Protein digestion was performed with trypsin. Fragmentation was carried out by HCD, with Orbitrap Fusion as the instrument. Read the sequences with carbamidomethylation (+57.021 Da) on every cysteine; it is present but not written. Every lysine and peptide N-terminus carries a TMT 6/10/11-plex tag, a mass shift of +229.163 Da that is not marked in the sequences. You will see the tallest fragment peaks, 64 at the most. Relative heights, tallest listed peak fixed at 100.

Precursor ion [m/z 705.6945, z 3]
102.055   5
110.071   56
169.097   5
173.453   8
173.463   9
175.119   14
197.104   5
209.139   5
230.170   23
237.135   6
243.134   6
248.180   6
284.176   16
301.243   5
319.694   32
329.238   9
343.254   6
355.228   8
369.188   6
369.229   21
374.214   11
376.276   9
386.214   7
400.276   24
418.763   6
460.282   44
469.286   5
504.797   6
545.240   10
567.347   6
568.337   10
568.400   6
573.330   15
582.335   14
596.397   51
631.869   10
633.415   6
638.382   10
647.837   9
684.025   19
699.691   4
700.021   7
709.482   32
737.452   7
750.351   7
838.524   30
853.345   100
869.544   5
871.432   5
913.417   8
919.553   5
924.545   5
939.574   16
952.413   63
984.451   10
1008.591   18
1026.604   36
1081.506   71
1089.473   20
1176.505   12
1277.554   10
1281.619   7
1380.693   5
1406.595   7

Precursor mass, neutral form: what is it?
2114.062 Da = 3 × (m/z − 1.00728).

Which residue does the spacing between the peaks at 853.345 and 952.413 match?
It works out to 99.068, which fits valine (V) (residue mass 99.068).

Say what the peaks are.
| m/z | ion |
|---|---|
| 175.119 | y1 |
| 386.214 | y3 |
| 853.345 | y6 |
| 952.413 | y7 |
| 1089.473 | y8 |
| 545.240 | y8++ |
| 1176.505 | y9 |
| 1277.554 | y10 |
| 1406.595 | y11 |
| 329.238 | b1 |
| 400.276 | b2 |
| 596.397 | b4 |
| 709.482 | b5 |
| 838.524 | b6 |
| 939.574 | b7 |
| 1026.604 | b8 |
| 582.335 | b9++ |
| 631.869 | b10++ |
| 369.188 | y3-NH3 |
| 1008.591 | b8-H2O |
| 573.330 | b9-H2O++ |
| 301.243 | a1 |
| 568.400 | a4 |
| 699.691 | precursor-H2O+++ |
| 700.021 | precursor-NH3+++ |
| 169.097 | internal AP |
| 209.139 | internal HV-CO |
| 237.135 | internal HV |
| 243.134 | internal LE |
| 102.055 | immonium E |
| 110.071 | immonium H |
| 230.170 | tag ion |

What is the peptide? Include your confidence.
{"VAPVLETSHVFCCPNR": "99%"}

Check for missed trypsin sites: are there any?
None.

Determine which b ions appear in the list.
b1, b2, b4, b5, b6, b7, b8, b9 and b10.

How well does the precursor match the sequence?
The theoretical value, m/z 705.6941, yields a relative error of +0.6 ppm.

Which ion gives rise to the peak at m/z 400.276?
At m/z 400.276 the ion is b2, which denotes the first 2 residues (VA), charge 1+.